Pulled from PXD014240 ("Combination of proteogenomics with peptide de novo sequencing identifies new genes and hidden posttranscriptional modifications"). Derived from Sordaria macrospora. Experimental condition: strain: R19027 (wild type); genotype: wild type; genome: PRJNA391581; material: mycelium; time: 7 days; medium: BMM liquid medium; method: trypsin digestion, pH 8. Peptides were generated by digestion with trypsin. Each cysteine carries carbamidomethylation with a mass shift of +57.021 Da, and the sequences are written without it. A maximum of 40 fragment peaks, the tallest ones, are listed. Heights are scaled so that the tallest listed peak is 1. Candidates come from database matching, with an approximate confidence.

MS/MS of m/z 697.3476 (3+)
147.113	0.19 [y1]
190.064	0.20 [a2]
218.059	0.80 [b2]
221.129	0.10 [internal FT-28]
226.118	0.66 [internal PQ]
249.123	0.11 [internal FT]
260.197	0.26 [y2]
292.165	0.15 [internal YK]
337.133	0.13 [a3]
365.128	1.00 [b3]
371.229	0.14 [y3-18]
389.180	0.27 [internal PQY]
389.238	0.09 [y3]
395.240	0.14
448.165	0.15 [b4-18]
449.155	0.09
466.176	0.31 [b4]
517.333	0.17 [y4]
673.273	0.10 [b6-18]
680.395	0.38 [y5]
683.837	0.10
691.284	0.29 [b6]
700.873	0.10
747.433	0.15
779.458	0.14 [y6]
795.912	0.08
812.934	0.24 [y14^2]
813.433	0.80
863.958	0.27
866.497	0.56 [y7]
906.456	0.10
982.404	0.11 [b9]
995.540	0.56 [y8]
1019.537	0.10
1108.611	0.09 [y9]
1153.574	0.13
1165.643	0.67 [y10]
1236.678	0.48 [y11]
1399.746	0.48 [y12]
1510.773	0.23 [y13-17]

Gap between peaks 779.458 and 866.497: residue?
Between the peaks lies a gap of 87.039, matching serine (S), for which the residue mass is 87.032.

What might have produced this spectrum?
CGFTPQYAGLESVYKEIK
Confidence: 0.99

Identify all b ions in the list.
b2, b3, b4, b6 and b9.

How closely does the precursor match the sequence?
The calculated value is m/z 697.3470, and the resulting error is +0.9 ppm.

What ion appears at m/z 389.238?
The ion at m/z 389.238 is y3, corresponding to the last 3 residues (EIK), charge 1+.